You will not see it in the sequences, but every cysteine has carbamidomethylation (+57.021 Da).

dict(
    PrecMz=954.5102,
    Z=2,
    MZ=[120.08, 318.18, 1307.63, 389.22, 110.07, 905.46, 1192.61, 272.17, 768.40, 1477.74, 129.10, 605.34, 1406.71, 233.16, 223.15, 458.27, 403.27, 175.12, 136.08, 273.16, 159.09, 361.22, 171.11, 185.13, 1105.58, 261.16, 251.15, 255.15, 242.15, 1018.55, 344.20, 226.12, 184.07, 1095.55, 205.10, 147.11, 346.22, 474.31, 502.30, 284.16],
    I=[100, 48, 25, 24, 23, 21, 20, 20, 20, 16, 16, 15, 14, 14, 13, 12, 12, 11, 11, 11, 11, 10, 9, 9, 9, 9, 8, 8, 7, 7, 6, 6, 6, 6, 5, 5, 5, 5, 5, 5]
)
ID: LGFIAVDSSLHYFSVPR
Reliability: near certain, 99%
Chemical formula: C90H134N22O24 | Theoretical neutral mass: 1906.9941 Da | Mass error: +6.1 ppm | Intensity explained: 83% | Bond coverage: 14 of 16 | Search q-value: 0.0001 | Species: Neurospora crassa | Neutral mass: 1907.006 Da
Explained peaks:
imm. H 110.07
imm. F 120.08
imm. Y 136.08
b2 171.11
y1 175.12
int IA 185.13
int GF 205.10
int LH-CO 223.15
int FI-CO 233.16
int LH 251.15
y2-NH3 255.15
int FI 261.16
y2 272.17
int SVP 284.16
b3 318.18
int GFIA 389.22
y4 458.27
a5 474.31
b5 502.30
y5 605.34
y6 768.40
y7 905.46
y8 1018.55
y9 1105.58
y10 1192.61
y11 1307.63
y12 1406.71
y13 1477.74

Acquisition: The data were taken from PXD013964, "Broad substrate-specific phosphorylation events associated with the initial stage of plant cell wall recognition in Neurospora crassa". The biological material was derived from Neurospora crassa. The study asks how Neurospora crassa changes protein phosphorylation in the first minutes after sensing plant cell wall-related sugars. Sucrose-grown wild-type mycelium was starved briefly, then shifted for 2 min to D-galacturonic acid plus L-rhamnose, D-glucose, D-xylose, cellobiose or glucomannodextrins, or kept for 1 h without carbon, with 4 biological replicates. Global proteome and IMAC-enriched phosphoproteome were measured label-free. The sample: strain: FGSC 2489; genotype: wild type; medium: Vogel's salts, pre-grown on 2% sucrose; treatment: glucomannodextrins; dose: 2 mM; time: 2 minute. Peptides were produced with trypsin as the protease. MS instrument: Q Exactive.